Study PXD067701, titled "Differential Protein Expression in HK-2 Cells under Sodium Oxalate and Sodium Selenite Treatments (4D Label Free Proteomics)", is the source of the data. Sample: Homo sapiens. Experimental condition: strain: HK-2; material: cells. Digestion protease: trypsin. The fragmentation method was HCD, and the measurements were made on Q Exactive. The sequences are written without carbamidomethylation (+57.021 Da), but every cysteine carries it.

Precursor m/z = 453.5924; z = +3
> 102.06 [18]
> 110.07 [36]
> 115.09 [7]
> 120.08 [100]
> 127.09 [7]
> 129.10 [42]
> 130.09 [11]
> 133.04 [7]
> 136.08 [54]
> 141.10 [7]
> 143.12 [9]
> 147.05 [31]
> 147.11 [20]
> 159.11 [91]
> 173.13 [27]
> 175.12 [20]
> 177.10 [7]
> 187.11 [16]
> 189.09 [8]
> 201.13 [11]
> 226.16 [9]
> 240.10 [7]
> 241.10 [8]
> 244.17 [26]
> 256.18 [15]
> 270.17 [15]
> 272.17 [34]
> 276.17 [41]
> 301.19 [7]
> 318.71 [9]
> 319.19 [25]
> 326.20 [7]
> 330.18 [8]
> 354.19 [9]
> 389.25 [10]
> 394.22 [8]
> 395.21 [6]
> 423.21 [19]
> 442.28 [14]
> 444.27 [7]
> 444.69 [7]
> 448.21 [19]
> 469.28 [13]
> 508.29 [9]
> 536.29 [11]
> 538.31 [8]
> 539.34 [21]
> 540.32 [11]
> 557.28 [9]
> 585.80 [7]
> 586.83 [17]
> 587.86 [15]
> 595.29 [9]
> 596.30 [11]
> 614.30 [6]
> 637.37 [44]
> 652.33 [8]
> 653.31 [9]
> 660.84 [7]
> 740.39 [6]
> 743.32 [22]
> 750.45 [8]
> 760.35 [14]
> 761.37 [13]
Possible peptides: {"SVPSTHLPAGPAPK": 0.99}
Mods: none; Formula: C61H99N17O18; Calculated monoisotopic mass: 1357.7354 Da; Mass error: +14.7 ppm; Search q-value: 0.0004; Protein: Charged multivesicular body protein 4a (CHMP4A, Q9BY43); Position in protein: 193-206; Protein's organism: Homo sapiens; Observed mass: 1357.755 Da; Cleavage: one end was not made by the enzyme; Order not fixed by the main ion series: S1-V2, S4-T5, G10-A12
What each peak is:
> 102.06 [18] [unassigned]
> 110.07 [36] [H immonium]
> 115.09 [7] [unassigned]
> 120.08 [100] [unassigned]
> 127.09 [7] [unassigned]
> 129.10 [42] [y1-H2O]
> 130.09 [11] [y1-NH3]
> 133.04 [7] [unassigned]
> 136.08 [54] [unassigned]
> 141.10 [7] [unassigned]
> 143.12 [9] [unassigned]
> 147.05 [31] [unassigned]
> 147.11 [20] [y1]
> 159.11 [91] [a2]
> 173.13 [27] [unassigned]
> 175.12 [20] [unassigned]
> 177.10 [7] [unassigned]
> 187.11 [16] [b2]
> 189.09 [8] [unassigned]
> 201.13 [11] [unassigned]
> 226.16 [9] [unassigned]
> 240.10 [7] [unassigned]
> 241.10 [8] [unassigned]
> 244.17 [26] [y2]
> 256.18 [15] [unassigned]
> 270.17 [15] [unassigned]
> 272.17 [34] [unassigned]
> 276.17 [41] [unassigned]
> 301.19 [7] [unassigned]
> 318.71 [9] [unassigned]
> 319.19 [25] [y7²⁺]
> 326.20 [7] [unassigned]
> 330.18 [8] [unassigned]
> 354.19 [9] [unassigned]
> 389.25 [10] [unassigned]
> 394.22 [8] [unassigned]
> 395.21 [6] [unassigned]
> 423.21 [19] [int(PSTH)]
> 442.28 [14] [unassigned]
> 444.27 [7] [y9²⁺]
> 444.69 [7] [unassigned]
> 448.21 [19] [unassigned]
> 469.28 [13] [y5]
> 508.29 [9] [unassigned]
> 536.29 [11] [int(PSTHL)]
> 538.31 [8] [y11²⁺]
> 539.34 [21] [unassigned]
> 540.32 [11] [y6]
> 557.28 [9] [unassigned]
> 585.80 [7] [unassigned]
> 586.83 [17] [y12²⁺]
> 587.86 [15] [unassigned]
> 595.29 [9] [unassigned]
> 596.30 [11] [unassigned]
> 614.30 [6] [unassigned]
> 637.37 [44] [y7]
> 652.33 [8] [unassigned]
> 653.31 [9] [unassigned]
> 660.84 [7] [unassigned]
> 740.39 [6] [unassigned]
> 743.32 [22] [unassigned]
> 750.45 [8] [y8]
> 760.35 [14] [unassigned]
> 761.37 [13] [unassigned]